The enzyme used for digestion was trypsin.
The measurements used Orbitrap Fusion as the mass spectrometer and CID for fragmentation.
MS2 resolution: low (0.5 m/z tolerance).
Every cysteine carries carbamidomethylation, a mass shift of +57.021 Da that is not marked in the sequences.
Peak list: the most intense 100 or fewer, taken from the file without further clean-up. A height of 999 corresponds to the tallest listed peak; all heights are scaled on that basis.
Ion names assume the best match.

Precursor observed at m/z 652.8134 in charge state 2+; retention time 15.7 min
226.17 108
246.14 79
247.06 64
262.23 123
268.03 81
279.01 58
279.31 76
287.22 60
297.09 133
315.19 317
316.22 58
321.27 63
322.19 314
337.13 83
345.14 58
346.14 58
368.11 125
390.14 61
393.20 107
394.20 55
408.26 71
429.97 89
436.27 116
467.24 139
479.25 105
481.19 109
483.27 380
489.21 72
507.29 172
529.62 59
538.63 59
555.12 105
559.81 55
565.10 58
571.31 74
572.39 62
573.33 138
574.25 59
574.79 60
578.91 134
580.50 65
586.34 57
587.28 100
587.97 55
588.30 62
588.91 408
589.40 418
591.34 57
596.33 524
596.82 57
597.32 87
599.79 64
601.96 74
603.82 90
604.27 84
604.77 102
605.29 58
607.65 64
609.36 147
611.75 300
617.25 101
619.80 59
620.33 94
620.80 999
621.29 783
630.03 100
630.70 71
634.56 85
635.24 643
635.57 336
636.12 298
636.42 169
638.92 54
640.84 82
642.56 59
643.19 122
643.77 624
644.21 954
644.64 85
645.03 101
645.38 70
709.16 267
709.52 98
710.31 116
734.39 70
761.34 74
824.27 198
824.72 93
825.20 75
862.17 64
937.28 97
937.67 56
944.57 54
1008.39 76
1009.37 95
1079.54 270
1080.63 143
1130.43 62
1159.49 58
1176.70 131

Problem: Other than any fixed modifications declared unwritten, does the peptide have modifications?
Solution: Yes, list oxidation on M9.

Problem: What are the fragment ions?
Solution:
| m/z | ion |
|---|---|
| 644.21 | precursor-H2O++ |
| 635.24 | b7-H2O or y6-NH3 |
| 596.33 | b6 |
| 588.91 | y12++ |
| 1079.54 | y11 |
| 709.16 | y7 |
| 824.27 | y8 |
| 1080.63 | y11 isotope |
| 297.09 | b3 |
| 1176.70 | y12 |
| 368.11 | b4 |
| 481.19 | b5 |
| 226.17 | b2 |
| 937.28 | y9 |
| 1008.39 | y10 |
| 1130.43 | b12 |
| 1159.49 | y12-NH3 |
| 279.01 | b3-H2O |
| 565.10 | y5 |

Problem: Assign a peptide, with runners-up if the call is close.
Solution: KPAALDGSM[+15.9949]AGDR
Reliability: near certain